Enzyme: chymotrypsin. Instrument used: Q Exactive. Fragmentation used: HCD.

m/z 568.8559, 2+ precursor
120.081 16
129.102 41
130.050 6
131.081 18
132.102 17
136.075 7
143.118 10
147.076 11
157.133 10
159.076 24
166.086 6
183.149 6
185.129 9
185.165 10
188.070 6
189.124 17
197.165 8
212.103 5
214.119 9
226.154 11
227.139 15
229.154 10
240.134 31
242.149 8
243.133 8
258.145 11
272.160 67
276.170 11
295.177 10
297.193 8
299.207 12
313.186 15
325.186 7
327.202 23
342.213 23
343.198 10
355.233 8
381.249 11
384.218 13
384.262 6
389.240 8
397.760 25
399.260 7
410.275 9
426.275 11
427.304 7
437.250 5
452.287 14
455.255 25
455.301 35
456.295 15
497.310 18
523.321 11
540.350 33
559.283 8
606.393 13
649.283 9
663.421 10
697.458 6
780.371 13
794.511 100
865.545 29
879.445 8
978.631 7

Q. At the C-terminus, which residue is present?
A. Leucine or isoleucine, L/I.

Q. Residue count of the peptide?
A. Length: 12 residues.

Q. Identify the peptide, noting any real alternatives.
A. SALAPKIGPLGL
Confidence in the match: 99%
Other contenders: none

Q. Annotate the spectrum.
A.
- y1 +L, 132.102
- y2 +G, 189.124
- y4 +PL, 399.260
- y7 +KIG, 697.458
- y8 +P, 794.511
- y8^2, 397.760
- y9 +A, 865.545
- y10 +L, 978.631
- b2 +SA, 159.076
- b3 +L, 272.160
- b4 +A, 343.198
- y4-H2O, 381.249
- b4-H2O, 325.186
- b7-H2O, 663.421
- a2, 131.081
- internal APK, 297.193
- internal KIG, 299.207
- internal LAPK, 410.275
- internal PKIGPL, 606.393

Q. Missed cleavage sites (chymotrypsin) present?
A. Missed cleavages: 2; C-terminal to L3 and L10.

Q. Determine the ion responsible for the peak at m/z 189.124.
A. m/z 189.124 is identified as y2, representing the last 2 residues (GL), charge 1+.